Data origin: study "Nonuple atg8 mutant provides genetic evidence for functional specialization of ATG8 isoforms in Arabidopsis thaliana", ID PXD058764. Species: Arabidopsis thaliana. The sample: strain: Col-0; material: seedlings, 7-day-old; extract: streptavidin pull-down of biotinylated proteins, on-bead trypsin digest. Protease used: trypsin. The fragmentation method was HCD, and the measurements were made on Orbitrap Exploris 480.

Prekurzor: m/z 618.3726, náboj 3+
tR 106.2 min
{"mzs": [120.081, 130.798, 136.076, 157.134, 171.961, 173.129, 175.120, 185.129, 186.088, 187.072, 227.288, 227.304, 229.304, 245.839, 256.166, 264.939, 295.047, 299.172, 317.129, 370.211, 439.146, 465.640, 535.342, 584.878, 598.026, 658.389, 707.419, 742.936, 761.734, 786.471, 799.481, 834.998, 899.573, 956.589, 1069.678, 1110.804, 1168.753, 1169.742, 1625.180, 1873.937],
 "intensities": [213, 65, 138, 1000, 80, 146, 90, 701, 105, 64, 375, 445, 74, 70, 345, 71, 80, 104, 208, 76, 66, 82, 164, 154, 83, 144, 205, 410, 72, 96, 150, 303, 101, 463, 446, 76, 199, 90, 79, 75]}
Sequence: ALAIANMVLGLKEIQIR, probability 0.99
Formula: C83H149N23O22S | Calculated mass: 1852.0968 Da | Error: -0.5 ppm | Backbone bonds with an ion: 10 of 16 | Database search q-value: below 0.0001 | Measured neutral mass: 1852.096 Da
Annotation:
a2+: 157.134
y1+: 175.120
b2+: 185.129
internal-AN: 186.088
b3+: 256.166
internal-IAN: 299.172
internal-ANM: 317.129
internal-AIAN: 370.211
y9++: 535.342
y10++: 584.878
y5+: 658.389
y12++: 707.419
y13++: 742.936
y14++: 799.481
y15++: 834.998
y7+: 899.573
y8+: 956.589
y9+: 1069.678
y10+: 1168.753